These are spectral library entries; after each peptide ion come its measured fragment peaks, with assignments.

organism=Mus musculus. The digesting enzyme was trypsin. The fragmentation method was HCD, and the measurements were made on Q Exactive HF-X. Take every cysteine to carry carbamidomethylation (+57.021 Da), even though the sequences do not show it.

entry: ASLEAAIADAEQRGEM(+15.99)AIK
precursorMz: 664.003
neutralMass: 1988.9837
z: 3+
mz: [120.0812, 129.1026, 130.0865, 131.0818, 147.1130, 157.0608, 157.1339, 159.0770, 173.1289, 183.1496, 201.0880, 201.1233, 203.0670, 211.1445, 215.1393, 243.1343, 254.1502, 260.1966, 272.1247, 272.1612, 302.1532, 314.1715, 324.2292, 330.1660, 373.2082, 383.1930, 385.2073, 387.2424, 401.2037, 442.2812, 454.2303, 472.2395, 525.2661, 542.7914, 543.2805, 574.7904, 581.7914, 582.2813, 596.3180, 614.3428, 625.3770, 628.3828, 630.2911, 631.8784, 632.2917, 635.8227, 666.8464, 667.8231, 692.3640, 724.3655, 727.8849, 732.3641, 741.4678, 759.8834, 763.4021, 788.9072, 795.4025, 827.9253, 850.9195, 859.9241, 870.5073, 884.4641, 916.4648, 1162.5770]
intensity: [11, 18, 10, 15, 25, 7, 7, 20, 20, 21, 8, 13, 7, 20, 18, 29, 51, 9, 10, 11, 11, 12, 9, 9, 8, 11, 11, 9, 16, 9, 13, 9, 7, 7, 9, 22, 39, 17, 11, 30, 7, 9, 7, 9, 13, 17, 7, 58, 15, 51, 29, 10, 8, 76, 36, 12, 100, 24, 12, 62, 9, 8, 14, 26]
ion: [null, "y1-18", "y1-17", "a2", "y1", null, null, "b2", "SL-28 internal", null, "EA internal", "SL internal", null, null, "LE-28 internal", "LE internal", "b3-18", "y2", "EAA internal", "b3", null, "LEA internal", null, "SLE internal", "a4", "b4-18", "LEAA internal", null, "b4", null, "b5-18", "b5", "b6-18", "y10-64(2+)", "b6", "y10(2+)", null, null, null, null, null, null, null, null, null, "y12-64(2+)", null, "y12(2+)", "y13-64(2+)", "y13(2+)", "y14-64(2+)", null, null, "y14(2+)", "y15-64(2+)", null, "y15(2+)", "y16-64(2+)", "y16-18(2+)", "y16(2+)", null, "y17-64(2+)", "y17(2+)", null]
Match confidence: 0.99

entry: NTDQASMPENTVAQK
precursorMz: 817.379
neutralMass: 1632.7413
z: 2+
mz: [101.0711, 129.1021, 143.0816, 147.1125, 171.0769, 175.1187, 188.1030, 198.0863, 200.1021, 216.0983, 216.1661, 216.1882, 216.2095, 244.0923, 257.1592, 258.1439, 275.1708, 303.9436, 313.1120, 315.1300, 327.1293, 331.1234, 341.1440, 345.1420, 346.2085, 348.1515, 384.1533, 441.1712, 442.1508, 445.2768, 459.1832, 485.1979, 495.1837, 512.2133, 513.1929, 523.2476, 530.2203, 541.2634, 546.3250, 582.2167, 599.2400, 600.2302, 612.3010, 617.2472, 660.3736, 672.2963, 703.3688, 730.2883, 731.2703, 748.2906, 774.3918, 775.3994, 800.3715, 886.2668, 886.4635, 888.4581, 1017.5002, 1104.2798, 1104.5380, 1106.5306, 1175.5720, 1286.5990, 1303.6276, 1418.6442]
intensity: [4, 6, 4, 9, 6, 5, 12, 5, 6, 31, 8, 11, 4, 9, 3, 4, 6, 15, 4, 5, 3, 7, 4, 5, 17, 6, 4, 3, 3, 5, 10, 5, 3, 4, 6, 4, 13, 5, 3, 5, 7, 5, 5, 5, 6, 4, 5, 8, 5, 5, 3, 7, 5, 5, 100, 6, 21, 3, 40, 5, 20, 4, 4, 5]
ion: ["imm Q", "y1-18", null, "y1", null, null, "a2", "b2-18", "QA internal", "b2", null, null, null, "DQ internal", "y2-18", "y2-17", "y2", null, "b3-18", "DQA internal", "TDQ-18 internal", "b3", "PEN internal", "TDQ internal", "y3", null, null, "b4-18", "b4-17", "y4", "b4", null, null, "b5-18", "b5-17", null, "b5", "PENTV internal", "y5", null, "b6-18", "b6-17", "PENTVA internal", "b6", "y6", null, null, "b7-18", "b7-17", "b7", null, null, null, null, "y8", null, "y9", null, "y10", null, "y11", "y12-17", "y12", "y13"]
Match confidence: 0.99

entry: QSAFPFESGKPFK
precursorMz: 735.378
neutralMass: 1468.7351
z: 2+
mz: [101.0715, 110.0717, 120.0813, 129.1026, 130.0866, 136.0761, 147.1131, 171.0773, 175.1191, 187.1081, 188.1030, 198.0876, 215.1030, 216.0982, 217.1324, 221.1285, 239.1138, 245.1292, 249.1239, 269.1245, 270.1052, 287.1356, 352.2001, 374.1721, 388.1978, 389.1866, 391.2350, 406.2083, 416.1930, 417.1739, 434.2049, 506.2402, 518.7773, 592.3120, 619.3008, 646.3217, 663.3860, 717.3688, 718.3518, 726.3701, 726.8702, 748.3597, 765.4000, 792.4266, 793.4062, 821.3687, 844.9016, 877.4086, 878.4140, 883.5404, 939.4943, 989.4295, 990.4147, 1006.4506, 1007.4537, 1036.5475, 1107.4982, 1108.5081, 1109.4966, 1118.6219, 1121.4607, 1183.6072, 1254.6542, 1255.6256]
intensity: [12, 9, 100, 24, 6, 9, 15, 6, 10, 7, 7, 13, 16, 32, 10, 6, 8, 9, 5, 15, 5, 35, 6, 12, 11, 6, 23, 9, 17, 7, 11, 11, 31, 7, 6, 25, 12, 7, 8, 33, 36, 7, 5, 10, 6, 8, 6, 9, 12, 7, 10, 6, 6, 6, 12, 80, 6, 12, 6, 6, 10, 10, 9, 9]
ion: ["a1", null, "imm F", "y1-18", "y1-17", null, "y1", null, null, null, "a2", "b2-18", null, "b2", "FP-28 internal", null, null, "FP internal", null, "b3-18", null, "b3", null, "PFE internal", null, null, "y3", "a4", "b4-18", "b4-17", "b4", null, "y9(2+)", "y10(2+)", null, "PFESGK internal", "y6", null, null, "precursor-18(2+)", "precursor-17(2+)", null, null, "y7", null, null, null, null, null, null, "y8", null, null, null, null, "y9", null, null, null, null, null, "y10", "y11", null]
Match confidence: 0.99

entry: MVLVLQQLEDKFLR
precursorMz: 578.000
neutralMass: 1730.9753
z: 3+
mz: [101.0716, 104.0533, 110.0716, 114.0556, 120.0813, 129.1023, 131.1186, 136.0759, 158.1002, 159.0912, 171.0773, 175.1199, 185.1649, 186.0885, 203.1216, 213.1601, 215.7387, 215.7682, 215.7949, 216.9780, 216.9960, 231.1167, 242.1504, 288.2026, 303.9011, 303.9446, 312.2293, 326.2443, 344.2021, 415.9120, 435.2723, 454.3033, 516.2838, 517.7997, 560.3070, 563.3666, 574.3418, 579.8154, 580.3101, 588.8215, 589.3319, 622.3617, 622.8661, 627.8439, 636.8539, 645.3657, 646.3781, 670.0677, 678.3948, 679.4001, 694.9008, 712.7474, 726.0786, 731.4305, 731.7574, 743.4212, 751.4416, 800.9777, 807.4370, 920.5215, 1031.5554, 1048.5751, 1176.6348, 1289.7236]
intensity: [5, 23, 7, 8, 7, 9, 5, 6, 24, 5, 4, 10, 25, 4, 100, 29, 4, 18, 3, 3, 5, 41, 11, 5, 5, 12, 5, 4, 11, 4, 6, 3, 5, 3, 3, 11, 4, 8, 21, 10, 5, 7, 14, 3, 3, 51, 17, 14, 6, 8, 23, 8, 7, 5, 32, 4, 39, 11, 15, 16, 6, 17, 11, 7]
ion: ["imm Q", "imm M", null, null, "imm F", null, null, null, null, null, null, "y1", "VL-28 internal", null, "a2", "VL internal", null, null, null, null, null, "b2", "LQ internal", "y2", null, null, "VLV internal", "LVL internal", "b3", null, "y3", "LVLQ internal", "y8-17(2+)", null, null, "y4", null, "y9-18(2+)", "y9-17(2+)", "y9(2+)", null, null, null, null, "y10-17(2+)", "y10(2+)", null, null, "y5", null, "y11(2+)", null, null, null, null, null, "y12(2+)", "y13(2+)", "y6", "y7", "y8-17", "y8", "y9", "y10"]
Match confidence: 0.99

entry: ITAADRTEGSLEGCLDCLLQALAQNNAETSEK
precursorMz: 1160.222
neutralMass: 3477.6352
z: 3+
mz: [107.7493, 107.7577, 111.4567, 113.0830, 115.9973, 116.8798, 129.1025, 147.1134, 159.0917, 177.8637, 303.9399, 313.1873, 363.1858, 389.1486, 440.3726, 464.2366, 528.4302, 593.2797, 622.3397, 664.3040, 719.2909, 779.3600, 804.3377, 832.3899, 858.4340, 874.4267, 880.4095, 892.4008, 915.4583, 916.3970, 925.4139, 960.4380, 972.9453, 981.9337, 1001.5046, 1002.4758, 1003.4416, 1020.4565, 1038.9869, 1081.5106, 1091.4949, 1093.5138, 1102.5061, 1115.5596, 1129.5385, 1138.0267, 1151.5421, 1204.5814, 1232.6163, 1234.6339, 1244.6086, 1275.6168, 1403.6638, 1462.6978, 1473.8209, 1474.8390, 1733.8263]
intensity: [7, 7, 7, 9, 8, 7, 9, 15, 14, 8, 100, 14, 18, 10, 8, 31, 8, 13, 9, 11, 10, 10, 10, 8, 15, 11, 13, 46, 9, 10, 20, 11, 12, 14, 11, 31, 25, 49, 12, 10, 95, 12, 14, 25, 14, 38, 18, 54, 13, 12, 29, 43, 30, 14, 27, 34, 15]
ion: [null, null, null, null, null, null, "y1-18", "y1", null, null, null, "LQA internal", "y3", "CLD internal", null, "y4", null, "y5", null, "y6", null, "b15-17(2+)", null, null, "b8", null, null, "y8", "b9", "b17-18(2+)", "b17(2+)", null, "b18-18(2+)", "b18(2+)", null, "b10", "y9-17", "y9", null, null, "y10", "b20-18(2+)", "b20(2+)", "b11", "b21-17(2+)", "b21(2+)", null, "y11", null, null, "b12", "y12", "y13", null, null, null, null]
Match confidence: 0.99